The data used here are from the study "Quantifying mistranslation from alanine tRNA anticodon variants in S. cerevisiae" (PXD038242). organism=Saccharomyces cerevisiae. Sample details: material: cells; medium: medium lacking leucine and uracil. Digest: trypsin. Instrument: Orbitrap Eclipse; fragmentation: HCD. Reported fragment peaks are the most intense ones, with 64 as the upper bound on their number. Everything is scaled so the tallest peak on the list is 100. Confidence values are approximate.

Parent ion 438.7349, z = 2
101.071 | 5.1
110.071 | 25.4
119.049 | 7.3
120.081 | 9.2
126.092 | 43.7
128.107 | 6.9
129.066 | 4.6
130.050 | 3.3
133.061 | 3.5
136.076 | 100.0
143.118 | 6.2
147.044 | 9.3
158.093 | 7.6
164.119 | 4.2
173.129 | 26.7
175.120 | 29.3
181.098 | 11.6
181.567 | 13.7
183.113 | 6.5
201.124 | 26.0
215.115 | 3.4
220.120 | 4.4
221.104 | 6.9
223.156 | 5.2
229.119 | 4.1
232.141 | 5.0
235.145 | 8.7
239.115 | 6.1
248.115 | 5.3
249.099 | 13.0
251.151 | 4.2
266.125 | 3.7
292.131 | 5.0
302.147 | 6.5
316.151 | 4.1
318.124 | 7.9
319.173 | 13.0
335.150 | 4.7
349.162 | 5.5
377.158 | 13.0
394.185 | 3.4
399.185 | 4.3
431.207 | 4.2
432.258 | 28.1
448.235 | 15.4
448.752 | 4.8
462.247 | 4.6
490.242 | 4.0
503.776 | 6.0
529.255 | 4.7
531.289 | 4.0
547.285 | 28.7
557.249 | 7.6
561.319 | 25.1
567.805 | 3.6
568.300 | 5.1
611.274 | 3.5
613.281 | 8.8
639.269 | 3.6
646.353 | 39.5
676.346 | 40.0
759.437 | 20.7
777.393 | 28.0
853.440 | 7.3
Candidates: {"VTDILC(cam)R": "99%"}
PTMs: carbamidomethylation on C6; Calculated mass: 875.4535 Da; Error: +2.0 ppm; Bond coverage: 6 of 6; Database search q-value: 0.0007; From protein: Regulator of V-ATPase in vacuolar membrane protein 1 (RAV1, P47104); Protein positions: 1175-1181; Organism: Saccharomyces cerevisiae; Neutral mass: 875.455 Da; Residues whose order the peaks leave open: none
Explained peaks:
101.071 | 5.1 (unknown)
110.071 | 25.4 (unknown)
119.049 | 7.3 (unknown)
120.081 | 9.2 (unknown)
126.092 | 43.7 (unknown)
128.107 | 6.9 (unknown)
129.066 | 4.6 (unknown)
130.050 | 3.3 (unknown)
133.061 | 3.5 (unknown)
136.076 | 100.0 (unknown)
143.118 | 6.2 (unknown)
147.044 | 9.3 (unknown)
158.093 | 7.6 (y1-NH3)
164.119 | 4.2 (unknown)
173.129 | 26.7 (a2)
175.120 | 29.3 (y1)
181.098 | 11.6 (unknown)
181.567 | 13.7 (unknown)
183.113 | 6.5 (b2-H2O)
201.124 | 26.0 (b2)
215.115 | 3.4 (unknown)
220.120 | 4.4 (unknown)
221.104 | 6.9 (unknown)
223.156 | 5.2 (unknown)
229.119 | 4.1 (unknown)
232.141 | 5.0 (unknown)
235.145 | 8.7 (unknown)
239.115 | 6.1 (unknown)
248.115 | 5.3 (unknown)
249.099 | 13.0 (unknown)
251.151 | 4.2 (unknown)
266.125 | 3.7 (unknown)
292.131 | 5.0 (unknown)
302.147 | 6.5 (unknown)
316.151 | 4.1 (b3)
318.124 | 7.9 (y2-NH3)
319.173 | 13.0 (unknown)
335.150 | 4.7 (y2)
349.162 | 5.5 (unknown)
377.158 | 13.0 (unknown)
394.185 | 3.4 (unknown)
399.185 | 4.3 (unknown)
431.207 | 4.2 (y3-NH3)
432.258 | 28.1 (unknown)
448.235 | 15.4 (y3)
448.752 | 4.8 (unknown)
462.247 | 4.6 (unknown)
490.242 | 4.0 (unknown)
503.776 | 6.0 (unknown)
529.255 | 4.7 (unknown)
531.289 | 4.0 (unknown)
547.285 | 28.7 (unknown)
557.249 | 7.6 (unknown)
561.319 | 25.1 (y4)
567.805 | 3.6 (unknown)
568.300 | 5.1 (unknown)
611.274 | 3.5 (unknown)
613.281 | 8.8 (unknown)
639.269 | 3.6 (unknown)
646.353 | 39.5 (unknown)
676.346 | 40.0 (y5)
759.437 | 20.7 (unknown)
777.393 | 28.0 (y6)
853.440 | 7.3 (unknown)
Probably co-isolated: YQQHIVDLSGR, charge 3, m/z 439.23; its peaks: y2 232.141, b2 292.131, y3 319.173, y4 432.258, y5 547.285, b4 557.249, y6 646.353, y7 759.437